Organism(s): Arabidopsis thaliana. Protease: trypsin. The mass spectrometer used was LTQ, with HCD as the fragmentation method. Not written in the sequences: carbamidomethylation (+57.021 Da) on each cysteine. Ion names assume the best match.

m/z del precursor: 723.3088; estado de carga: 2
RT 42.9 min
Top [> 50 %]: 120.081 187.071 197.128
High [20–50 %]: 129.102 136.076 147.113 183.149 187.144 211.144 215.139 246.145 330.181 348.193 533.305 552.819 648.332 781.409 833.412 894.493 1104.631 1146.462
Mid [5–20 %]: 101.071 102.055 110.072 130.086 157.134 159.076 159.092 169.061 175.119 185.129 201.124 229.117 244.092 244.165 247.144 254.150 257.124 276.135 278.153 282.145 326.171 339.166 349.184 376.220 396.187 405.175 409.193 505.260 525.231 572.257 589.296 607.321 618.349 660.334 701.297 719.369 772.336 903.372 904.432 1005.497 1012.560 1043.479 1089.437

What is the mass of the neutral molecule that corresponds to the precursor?
It comes to 1444.603 Da, via (m/z − 1.00728) × 2.

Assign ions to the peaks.
147.113 y1, 278.153 y2, 409.193 y3, 572.257 y4, 701.297 y5, 772.336 y6, 903.372 y7, 1089.437 y9, 1146.462 y10, 187.071 b2, 129.102 y1-H2O, 130.086 y1-NH3, 169.061 b2-H2O, 282.145 b3-H2O, 339.166 b4-H2O, 396.187 b5-H2O, 525.231 b6-H2O, 102.055 a1, 159.076 a2, 244.092 internal-GGE, 136.076 immonium Y

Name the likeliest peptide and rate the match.
EGLGGEMAEYMMK 99%

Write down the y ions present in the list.
y1, y2, y3, y4, y5, y6, y7, y9 and y10.

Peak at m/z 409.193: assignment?
At m/z 409.193 the ion is y3, which denotes the last 3 residues (MMK), charge 1+.

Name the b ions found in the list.
b2.

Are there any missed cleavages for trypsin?
Missed sites: 0.